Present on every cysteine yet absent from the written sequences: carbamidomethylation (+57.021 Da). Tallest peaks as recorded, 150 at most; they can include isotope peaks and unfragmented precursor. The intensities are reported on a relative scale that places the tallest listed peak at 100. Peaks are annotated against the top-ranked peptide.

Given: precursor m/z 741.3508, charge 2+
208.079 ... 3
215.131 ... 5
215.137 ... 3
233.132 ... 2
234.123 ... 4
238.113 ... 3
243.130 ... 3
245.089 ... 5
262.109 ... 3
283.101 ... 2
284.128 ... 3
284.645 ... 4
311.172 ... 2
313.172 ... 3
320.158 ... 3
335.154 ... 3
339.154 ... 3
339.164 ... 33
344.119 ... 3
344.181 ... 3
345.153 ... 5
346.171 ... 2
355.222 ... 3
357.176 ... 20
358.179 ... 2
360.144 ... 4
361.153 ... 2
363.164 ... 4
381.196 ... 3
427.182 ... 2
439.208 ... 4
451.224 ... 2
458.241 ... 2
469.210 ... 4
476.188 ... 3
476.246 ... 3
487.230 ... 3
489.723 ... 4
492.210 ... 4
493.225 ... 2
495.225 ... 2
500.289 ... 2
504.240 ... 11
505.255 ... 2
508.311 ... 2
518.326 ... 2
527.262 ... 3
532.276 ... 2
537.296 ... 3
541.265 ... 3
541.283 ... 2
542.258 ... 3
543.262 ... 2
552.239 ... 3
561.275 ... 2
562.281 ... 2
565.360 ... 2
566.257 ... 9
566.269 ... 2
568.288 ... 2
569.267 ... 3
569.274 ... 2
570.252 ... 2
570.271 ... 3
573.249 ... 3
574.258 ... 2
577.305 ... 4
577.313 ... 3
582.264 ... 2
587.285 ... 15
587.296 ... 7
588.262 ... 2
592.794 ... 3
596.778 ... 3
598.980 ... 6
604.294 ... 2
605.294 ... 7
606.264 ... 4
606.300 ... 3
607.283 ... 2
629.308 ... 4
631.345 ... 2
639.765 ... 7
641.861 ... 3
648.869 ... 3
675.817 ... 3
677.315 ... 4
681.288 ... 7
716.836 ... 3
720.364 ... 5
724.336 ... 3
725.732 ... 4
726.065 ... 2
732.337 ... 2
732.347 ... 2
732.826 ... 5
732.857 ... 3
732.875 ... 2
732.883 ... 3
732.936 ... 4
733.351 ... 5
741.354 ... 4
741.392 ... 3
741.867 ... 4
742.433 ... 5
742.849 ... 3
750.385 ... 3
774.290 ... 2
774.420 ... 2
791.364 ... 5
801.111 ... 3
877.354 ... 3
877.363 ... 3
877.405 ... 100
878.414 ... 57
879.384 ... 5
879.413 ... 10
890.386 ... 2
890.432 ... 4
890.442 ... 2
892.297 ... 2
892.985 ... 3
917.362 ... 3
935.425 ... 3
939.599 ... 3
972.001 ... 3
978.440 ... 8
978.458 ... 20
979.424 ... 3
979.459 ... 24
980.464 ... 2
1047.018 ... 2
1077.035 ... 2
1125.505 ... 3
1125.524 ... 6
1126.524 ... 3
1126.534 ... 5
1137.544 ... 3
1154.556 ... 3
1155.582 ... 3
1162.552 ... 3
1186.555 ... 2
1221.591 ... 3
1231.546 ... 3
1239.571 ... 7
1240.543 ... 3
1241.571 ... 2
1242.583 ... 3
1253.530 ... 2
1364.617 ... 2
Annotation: y3 451.224; y4 566.257; y5 681.288; y7 877.405; y7++ 439.208; y8 978.458; y8++ 489.723; y9 1125.524; y10 1239.571; b2 243.130; b3 357.176; b4 504.240; b5 605.294; b3-H2O 339.164; b5-H2O 587.285; b5-NH3 588.262; a2 215.137; precursor-H2O++ 732.347; precursor-NH3++ 732.826; precursor++ 741.354; int. NFT 363.164; int. PVDD 427.182; b3 isotope 358.179; b5 isotope 606.300; y7 isotope 878.414; y7 2nd isotope 879.413; y8 isotope 979.459; y8 2nd isotope 980.464; y9 isotope 1126.524; y9 isotope 1126.534
Candidate: ELNFTPVDDFER (prob. 0.99)
PTMs: none
Error: +2.4 ppm
Matched intensity: 50%
Cleavages seen: 7 of 11
Order not fixed by the main ion series: E1-L2, P6-V7, F10-R12

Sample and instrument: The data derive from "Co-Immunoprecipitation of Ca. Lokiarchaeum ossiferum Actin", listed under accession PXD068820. The sample material stems from Candidatus Lokiarchaeum ossiferum. Recorded for this sample: material: formaldehyde-crosslinked cell lysate; treatment: anti-Lokiactin antibody pull-down; extract: immunoprecipitation, on-bead digest. Proteolysis was carried out with trypsin. The data come from timsTOF HT.